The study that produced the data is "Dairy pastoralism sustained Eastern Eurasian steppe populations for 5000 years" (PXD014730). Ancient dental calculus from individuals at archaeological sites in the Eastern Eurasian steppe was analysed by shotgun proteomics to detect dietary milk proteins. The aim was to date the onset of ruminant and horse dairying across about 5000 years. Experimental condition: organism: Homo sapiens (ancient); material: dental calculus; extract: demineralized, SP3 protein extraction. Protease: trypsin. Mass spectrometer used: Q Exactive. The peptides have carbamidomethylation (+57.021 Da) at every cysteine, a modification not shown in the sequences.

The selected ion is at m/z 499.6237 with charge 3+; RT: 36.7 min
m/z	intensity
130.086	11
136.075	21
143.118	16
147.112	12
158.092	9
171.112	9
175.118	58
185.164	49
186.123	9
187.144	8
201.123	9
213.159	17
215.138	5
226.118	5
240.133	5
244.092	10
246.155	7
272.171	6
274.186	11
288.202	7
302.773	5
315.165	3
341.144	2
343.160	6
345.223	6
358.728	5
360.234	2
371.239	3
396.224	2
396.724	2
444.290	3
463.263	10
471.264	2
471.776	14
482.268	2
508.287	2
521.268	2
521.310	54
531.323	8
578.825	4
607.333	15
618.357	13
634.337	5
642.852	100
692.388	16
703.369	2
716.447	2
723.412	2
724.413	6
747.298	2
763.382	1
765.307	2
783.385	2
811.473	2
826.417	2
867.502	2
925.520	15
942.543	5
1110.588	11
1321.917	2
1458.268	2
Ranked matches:
1. IVAGDVPESLRGKR [0.99]
Modified residues: none
Calculated mass: 1495.8471 Da
Bonds covered: 9 of 13
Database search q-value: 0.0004
Neutral mass: 1495.849 Da
Stretches of unproven order: P7-E8, S9-R11, G12-K13
Ions assigned: y1+ +R at 175.118; y3+ +GK at 360.234; y6+ +SLR at 716.447; y6++ at 358.728; y8+ +PE at 942.543; y8++ at 471.776; y9++ +V at 521.310; y10++ +D at 578.825; y11++ +G at 607.333; y12++ +A at 642.852; y13++ +V at 692.388; b2+ +IV at 213.159; y1-NH3+ at 158.092; y8-NH3+ at 925.520; y8-NH3++ at 463.263; y12-NH3++ at 634.337; a2+ at 185.164; int. VA-CO at 143.118; int. VA at 171.112; int. GK at 186.123; int. SL at 201.123; int. AGD at 244.092; int. VAGD at 343.160